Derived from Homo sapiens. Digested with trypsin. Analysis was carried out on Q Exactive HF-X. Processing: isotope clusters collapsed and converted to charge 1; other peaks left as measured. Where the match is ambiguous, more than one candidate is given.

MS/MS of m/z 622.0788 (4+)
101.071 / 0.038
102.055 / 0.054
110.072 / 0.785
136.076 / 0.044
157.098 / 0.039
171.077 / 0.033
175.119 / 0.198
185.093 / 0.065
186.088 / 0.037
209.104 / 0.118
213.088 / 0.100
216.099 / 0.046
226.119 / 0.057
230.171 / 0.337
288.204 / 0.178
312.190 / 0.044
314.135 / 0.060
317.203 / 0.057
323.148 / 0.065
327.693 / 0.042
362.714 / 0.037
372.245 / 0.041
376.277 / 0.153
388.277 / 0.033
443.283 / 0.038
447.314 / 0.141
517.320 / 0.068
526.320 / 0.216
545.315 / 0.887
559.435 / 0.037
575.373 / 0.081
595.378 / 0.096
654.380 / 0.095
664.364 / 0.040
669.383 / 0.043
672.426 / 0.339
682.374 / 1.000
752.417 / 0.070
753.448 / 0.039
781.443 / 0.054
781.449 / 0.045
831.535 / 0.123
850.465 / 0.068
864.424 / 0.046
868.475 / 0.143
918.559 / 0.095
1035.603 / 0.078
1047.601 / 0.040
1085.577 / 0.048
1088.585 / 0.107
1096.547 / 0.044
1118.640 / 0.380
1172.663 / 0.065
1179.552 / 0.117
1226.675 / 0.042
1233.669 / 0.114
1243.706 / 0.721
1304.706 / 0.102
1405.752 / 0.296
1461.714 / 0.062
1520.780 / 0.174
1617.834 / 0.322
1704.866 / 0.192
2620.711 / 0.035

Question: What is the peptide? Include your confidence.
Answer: {"[TMT6plex]-SVEHVSPDTADAESGK[TMT6plex]EIR": "99%"}

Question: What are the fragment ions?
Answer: y(1) at 175.119; y(2) at 288.204; y(5) at 831.535; y(6) at 918.559; y(7) at 1047.601; y(8) at 1118.640; y(9) at 1233.669; y(10) at 1304.706; y(11) at 1405.752; y(12) at 1520.780; y(13) at 1617.834; y(14) at 1704.866; b(1) at 317.203; b(3) at 545.315; b(4) at 682.374; b(5) at 781.443; b(6) at 868.475; b(4)-18 at 664.364; b(6)-18 at 850.465; a(2) at 388.277; a(3) at 517.320; a(4) at 654.380; a(5) at 753.448; int. SP-28 at 157.098; int. SP at 185.093; int. PD at 213.088; int. PDT at 314.135; immonium E at 102.055; immonium H at 110.072; intact tag at 230.171

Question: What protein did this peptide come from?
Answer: RB1-inducible coiled-coil protein 1 (RB1CC1, Q8TDY2), residues 261 to 279.

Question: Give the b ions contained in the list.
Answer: b1, b3, b4, b5 and b6.

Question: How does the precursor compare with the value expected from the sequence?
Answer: A theoretical m/z of 622.0788 puts the error at 0.0 ppm.